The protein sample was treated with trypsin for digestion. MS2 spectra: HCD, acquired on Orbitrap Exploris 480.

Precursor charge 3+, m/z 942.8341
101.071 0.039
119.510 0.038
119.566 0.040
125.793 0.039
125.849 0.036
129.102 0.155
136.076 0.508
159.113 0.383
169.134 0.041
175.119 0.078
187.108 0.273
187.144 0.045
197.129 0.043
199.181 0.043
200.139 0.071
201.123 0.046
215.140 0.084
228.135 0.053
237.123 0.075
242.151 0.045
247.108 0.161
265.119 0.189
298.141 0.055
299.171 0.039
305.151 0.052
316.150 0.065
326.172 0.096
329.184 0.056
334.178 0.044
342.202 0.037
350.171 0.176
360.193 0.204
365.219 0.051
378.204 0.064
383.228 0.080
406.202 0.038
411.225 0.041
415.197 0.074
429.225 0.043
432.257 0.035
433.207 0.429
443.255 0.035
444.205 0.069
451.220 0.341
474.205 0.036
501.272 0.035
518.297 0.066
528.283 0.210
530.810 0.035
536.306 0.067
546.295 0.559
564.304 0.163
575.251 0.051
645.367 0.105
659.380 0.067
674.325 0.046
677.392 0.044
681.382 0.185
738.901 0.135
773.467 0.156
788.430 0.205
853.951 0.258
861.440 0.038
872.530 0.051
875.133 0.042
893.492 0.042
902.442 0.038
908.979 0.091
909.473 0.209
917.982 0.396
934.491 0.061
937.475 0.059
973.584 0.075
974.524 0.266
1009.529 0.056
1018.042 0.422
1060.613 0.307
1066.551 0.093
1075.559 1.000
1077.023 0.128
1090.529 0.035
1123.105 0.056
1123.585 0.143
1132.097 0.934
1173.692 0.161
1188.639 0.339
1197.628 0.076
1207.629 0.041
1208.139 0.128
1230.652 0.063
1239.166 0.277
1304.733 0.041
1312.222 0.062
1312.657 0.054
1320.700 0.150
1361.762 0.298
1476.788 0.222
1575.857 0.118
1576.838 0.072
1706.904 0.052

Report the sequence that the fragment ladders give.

The neutral mass of the precursor (m/z 942.8341, 3+) is 2825.480 Da.

y series, read from the C-terminus, beginning at water plus a proton (19.018):
y1 175.119: +156.101 = R
y3 432.257: +257.138 = a mass that would fit E + K, or R + T
y4 546.295: +114.038 = N
y5 645.367: +99.072 = V
y6 773.467: +128.100 = K
y7 872.530: +99.063 = V
y8 973.584: +101.054 = T
y9 1060.613: +87.029 = S
y10 1173.692: +113.079 = L/I
y11 1304.733: +131.041 = M
y12 1361.762: +57.029 = G
y13 1476.788: +115.026 = D
y14 1575.857: +99.069 = V
y15 1706.904: +131.047 = M
Delta mass, final y ion to intact peptide (MH+): 1119.58 = a gap of unknown composition

The b ions, taken from the N-terminus, build up from a proton (1.007):
b2 187.108: +186.101 = a mass that would fit S + V
b3 350.171: +163.063 = Y
b4 451.220: +101.049 = T
b5 564.304: +113.084 = L/I
b6 677.392: +113.088 = L/I

The complement of y 1706.904 lies 443.20 from b 677.392: a gap of unknown composition

Putting the steps together: [gap 186.101]YTLL[gap 443.20]MVDGMLSTVKVN[gap 257.138]R. This is not a full sequence. I and L are not distinguished.

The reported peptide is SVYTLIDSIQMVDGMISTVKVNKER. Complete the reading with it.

SV weighs 186.100, for the gap of 186.101.
DSIQ weighs 443.202, for the gap of 443.20.
KE weighs 257.138, for the gap of 257.138.
The peptide's calculated mass is 2825.467 Da.

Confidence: secure
Marked peaks:
| m/z | ion |
|---|---|
| 1075.559 | y19++ |
| 1132.097 | y20++ |
| 546.295 | y4+ |
| 136.076 | imm(Y) |
| 433.207 | b4-H2O+ |
| 1018.042 | y18++ |
| 917.982 | y16++ |
| 159.113 | a2+ |
| 451.220 | b4+ |
| 1188.639 | y21++ |
| 1060.613 | y9+ |
| 1361.762 | y12+ |
| 1239.166 | y22++ |
| 187.108 | b2+ |
| 974.524 | y17++ |
| 853.951 | y15++ |
| 1476.788 | y13+ |
| 528.283 | y4-H2O+ |
| 909.473 | y16-NH3++ |
| 788.430 | y14++ |
| 360.193 | int YTL-H2O |
| 265.119 | int YT |
| 681.382 | y12++ |
| 350.171 | b3+ |
| 564.304 | b5+ |
| 247.108 | int YT-H2O |
| 1173.692 | y10+ |
| 773.467 | y6+ |
| 1320.700 | y23++ |
| 1123.585 | y20-NH3++ |
| 738.901 | y13++ |
| 1575.857 | y14+ |
| 645.367 | y5+ |
| 1066.551 | y19-H2O++ |
| 908.979 | y16-H2O++ |
| 215.140 | int TL |
| 175.119 | y1+ |
| 237.123 | int YT-CO |
| 973.584 | y8+ |
| 536.306 | a5+ |
| 659.380 | b6-H2O+ |
| 316.150 | int IDS |
| 378.204 | int YTL |
| 1230.652 | y22-NH3++ |
| 329.184 | int SIQ |
| 1009.529 | y18-NH3++ |
| 1123.105 | y20-H2O++ |
| 298.141 | int IDS-H2O |
| 1706.904 | y15+ |
| 872.530 | y7+ |
| 201.123 | int SI |
| 242.151 | int IQ |
| 187.144 | int TL-CO |
| 677.392 | b6+ |
| 197.129 | int TL-H2O |
| 1304.733 | y11+ |
| 101.071 | imm(Q) |
| 861.440 | b8-H2O+ |
| 342.202 | int LID |
| 474.205 | int QMVD |
| 530.810 | y9++ |
| 443.255 | int TLID |
| 432.257 | y3+ |